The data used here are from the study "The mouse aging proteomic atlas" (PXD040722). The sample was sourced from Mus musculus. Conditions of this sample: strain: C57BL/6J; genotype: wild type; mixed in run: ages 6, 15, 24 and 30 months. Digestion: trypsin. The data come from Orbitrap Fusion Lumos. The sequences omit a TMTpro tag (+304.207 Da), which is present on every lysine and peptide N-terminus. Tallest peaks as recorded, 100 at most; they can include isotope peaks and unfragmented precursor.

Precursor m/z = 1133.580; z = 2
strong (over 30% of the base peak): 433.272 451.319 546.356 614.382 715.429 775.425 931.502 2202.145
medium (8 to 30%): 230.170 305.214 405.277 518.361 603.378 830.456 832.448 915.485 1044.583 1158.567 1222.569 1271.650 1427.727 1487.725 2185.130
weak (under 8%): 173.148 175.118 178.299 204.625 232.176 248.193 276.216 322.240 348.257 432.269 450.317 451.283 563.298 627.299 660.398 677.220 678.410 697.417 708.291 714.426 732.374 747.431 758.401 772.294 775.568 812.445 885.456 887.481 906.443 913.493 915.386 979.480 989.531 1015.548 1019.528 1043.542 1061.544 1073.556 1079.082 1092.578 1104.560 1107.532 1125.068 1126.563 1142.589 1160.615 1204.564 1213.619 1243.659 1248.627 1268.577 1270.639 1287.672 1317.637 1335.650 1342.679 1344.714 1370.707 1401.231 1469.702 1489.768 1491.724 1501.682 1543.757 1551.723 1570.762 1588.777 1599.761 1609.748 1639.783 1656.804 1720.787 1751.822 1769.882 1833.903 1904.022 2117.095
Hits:
* QIGGDGM[+15.9949]QDITDTYK, probability 0.99
Modified residues: oxidation on M7 | Monoisotopic mass: 2265.1444 Da | Intensity explained: 75% | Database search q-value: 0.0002 | Source protein: Coagulation factor XIII A chain (F13a1, Q8BH61) | Position in protein: 469-483 | Organism: Mus musculus | Measured neutral mass: 2265.145 Da
Peak annotations: 305.214 is intact tag, 405.277 is a1, 433.272 is b1, 451.319 is y1, 518.361 is a2, 546.356 is b2, 603.378 is b3, 614.382 is y2, 660.398 is b4, 697.417 is y3-H2O, 715.429 is y3, 747.431 is a5, 758.401 is b5-NH3, 775.425 is b5, 812.445 is y4-H2O, 830.456 is y4, 832.448 is b6, 913.493 is y5-H2O, 915.485 is b7-CH4SO, 931.502 is y5, 979.480 is b7, 1043.542 is b8-CH4SO, 1044.583 is y6, 1107.532 is b8, 1125.068 is parent-NH3(2+), 1142.589 is y7-NH3, 1158.567 is b9-CH4SO, 1204.564 is b9-H2O, 1222.569 is b9, 1270.639 is y8-NH3, 1271.650 is b10-CH4SO, 1287.672 is y8, 1317.637 is b10-H2O, 1335.650 is b10, 1370.707 is y9-CH4SO, 1427.727 is y10-CH4SO, 1487.725 is b12-CH4SO, 1491.724 is y10, 1551.723 is b12, 1588.777 is b13-CH4SO, 1656.804 is y13-CH4SO, 1720.787 is y13, 1769.882 is y14-CH4SO